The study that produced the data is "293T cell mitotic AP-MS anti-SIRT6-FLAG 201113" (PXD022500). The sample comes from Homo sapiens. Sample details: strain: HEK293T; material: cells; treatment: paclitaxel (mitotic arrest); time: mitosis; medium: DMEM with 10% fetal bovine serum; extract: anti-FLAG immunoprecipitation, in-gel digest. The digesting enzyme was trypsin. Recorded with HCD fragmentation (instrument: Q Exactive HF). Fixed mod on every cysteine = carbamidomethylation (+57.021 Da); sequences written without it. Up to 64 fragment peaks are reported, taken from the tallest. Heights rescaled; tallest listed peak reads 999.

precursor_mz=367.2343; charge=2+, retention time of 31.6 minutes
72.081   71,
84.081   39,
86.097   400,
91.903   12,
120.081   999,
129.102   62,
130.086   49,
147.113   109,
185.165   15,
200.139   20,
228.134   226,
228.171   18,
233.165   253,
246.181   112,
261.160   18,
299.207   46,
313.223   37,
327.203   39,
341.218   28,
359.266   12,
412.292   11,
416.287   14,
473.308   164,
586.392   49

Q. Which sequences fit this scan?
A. FLGGLVK [very high, 99%]

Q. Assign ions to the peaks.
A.
| m/z | ion |
|---|---|
| 72.081 | immonium V |
| 84.081 | immonium K-NH3 |
| 86.097 | immonium L/I |
| 120.081 | immonium F |
| 129.102 | y1-H2O |
| 130.086 | y1-NH3 |
| 147.113 | y1 |
| 228.134 | int(LGG) |
| 228.171 | y2-H2O |
| 233.165 | a2 |
| 246.181 | y2 |
| 261.160 | b2 |
| 327.203 | int(GGLV) |
| 341.218 | int(LGGL) |
| 359.266 | y3 |
| 416.287 | y4 |
| 473.308 | y5 |
| 586.392 | y6 |

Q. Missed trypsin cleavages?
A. Missed cleavages: none.

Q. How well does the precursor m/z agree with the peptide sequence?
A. Calculated m/z: 367.2340; error: +0.9 ppm.

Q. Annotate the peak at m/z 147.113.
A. That peak, m/z 147.113, is y1: the last residue (K), charge 1+.